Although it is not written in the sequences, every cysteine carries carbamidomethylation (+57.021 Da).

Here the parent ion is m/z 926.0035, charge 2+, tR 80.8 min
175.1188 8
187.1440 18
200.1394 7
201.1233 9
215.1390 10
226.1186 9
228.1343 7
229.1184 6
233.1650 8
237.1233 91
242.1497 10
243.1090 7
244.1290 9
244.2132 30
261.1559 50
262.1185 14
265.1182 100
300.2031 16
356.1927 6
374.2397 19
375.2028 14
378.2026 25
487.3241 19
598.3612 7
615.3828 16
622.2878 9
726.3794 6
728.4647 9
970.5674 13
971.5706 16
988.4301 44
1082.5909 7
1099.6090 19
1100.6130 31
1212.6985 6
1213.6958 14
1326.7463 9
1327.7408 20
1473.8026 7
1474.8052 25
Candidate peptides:
1. TYIFNIENQIQLINK (prob. 99%)
PTMs: none; Molecular formula: C85H135N21O25; Intensity explained: 64%; Precursor neutral mass: 1849.992 Da; Order taken from the database: T1-Y2, N8-Q9, N14-K15
Peak labels:
b2 265.1182
a2 237.1233
y2 261.1559
b3 378.2026
y9 1099.6090
y4 487.3241
y3 374.2397
y5 615.3828
internal FN 262.1185
internal IFN 375.2028
y8 970.5674
internal QI 242.1497
y2-NH3 244.1290
y6 728.4647
b5-NH3 622.2878
y11 1326.7463
internal NI-CO 200.1394
y9-NH3 1082.5909
internal NI 228.1343
y5-NH3 598.3612
y12 1473.8026
internal NQ 243.1090
y10 1212.6985
internal NQI 356.1927

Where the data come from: organism=Entamoeba histolytica HM-1:IMSS. Recorded for this sample: strain: HM-1:IMSS; material: trophozoites; genotype: empty vector (pEhEx-HA mock); treatment: DSP crosslinking; medium: BIS medium; extract: anti-HA co-immunoprecipitation eluate. Digestion enzyme: trypsin. Instrument of acquisition: Orbitrap Fusion Lumos.